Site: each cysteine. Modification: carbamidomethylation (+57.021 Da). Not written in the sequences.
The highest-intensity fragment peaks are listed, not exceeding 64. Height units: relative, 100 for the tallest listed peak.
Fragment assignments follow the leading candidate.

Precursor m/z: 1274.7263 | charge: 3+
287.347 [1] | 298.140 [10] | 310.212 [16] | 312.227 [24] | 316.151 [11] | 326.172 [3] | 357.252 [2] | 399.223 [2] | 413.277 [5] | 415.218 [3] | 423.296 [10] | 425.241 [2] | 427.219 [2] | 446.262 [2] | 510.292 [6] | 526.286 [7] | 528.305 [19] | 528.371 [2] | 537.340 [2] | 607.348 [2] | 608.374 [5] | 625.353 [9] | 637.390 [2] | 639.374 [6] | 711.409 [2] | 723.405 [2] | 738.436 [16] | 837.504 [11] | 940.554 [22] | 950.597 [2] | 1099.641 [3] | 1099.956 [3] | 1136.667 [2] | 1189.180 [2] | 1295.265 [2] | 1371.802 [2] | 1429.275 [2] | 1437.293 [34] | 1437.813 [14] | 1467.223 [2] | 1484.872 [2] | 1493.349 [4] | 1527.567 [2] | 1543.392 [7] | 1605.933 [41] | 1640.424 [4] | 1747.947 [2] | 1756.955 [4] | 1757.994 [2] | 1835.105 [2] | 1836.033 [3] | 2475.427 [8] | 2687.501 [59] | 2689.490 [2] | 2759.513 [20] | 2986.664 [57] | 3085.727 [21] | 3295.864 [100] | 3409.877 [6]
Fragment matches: VTD-H2O internal at 298.140, PIV internal at 310.212, b3 at 312.227, VTD internal at 316.151, DPI internal at 326.172, VGEI internal at 399.223, b4 at 413.277, VVTD internal at 415.218, PIVL internal at 423.296, DPIV internal at 425.241, TDPI internal at 427.219, y4 at 446.262, b5-H2O at 510.292, b5 at 528.305, PIVLN internal at 537.340, b6-H2O at 607.348, PIVLNA internal at 608.374, b6 at 625.353, y6 at 711.409, b7 at 738.436, b8 at 837.504, y8 at 940.554, b9 at 950.597, y27^2+ at 1493.349, y14 at 1605.933, y16 at 1835.105, y22 at 2475.427, y24 at 2687.501, y31 at 3409.877
Possible sequences:
- IVVTDPIVLNAPDVGEIEITKPINLIDKTHKDLAK - 0.90
Theoretical neutral mass: 3821.1554 Da
Precursor error: +0.4 ppm
Intensity explained: 49%
Backbone bonds with an ion: 14 of 34
Source protein: Uncharacterized protein (NVIE_001500, A0A060HFG1)
Position in protein: 162-196
Measured neutral mass: 3821.157 Da
Residues the ladder does not order: I1-V3, N10-A11, P12-D13, V14-I19, T20-K21, P22-D27, K28-T29, H30-K31, D32-K35

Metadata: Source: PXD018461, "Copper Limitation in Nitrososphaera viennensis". Species: Nitrososphaera viennensis EN76. Recorded for this sample: strain: EN76; material: cells; treatment: copper limitation (TETA chelator); time: 13 days; extract: TRIzol protein extract. Digested with trypsin. Recorded on Q Exactive Plus. Note that fragments of known charge are reported as if singly charged.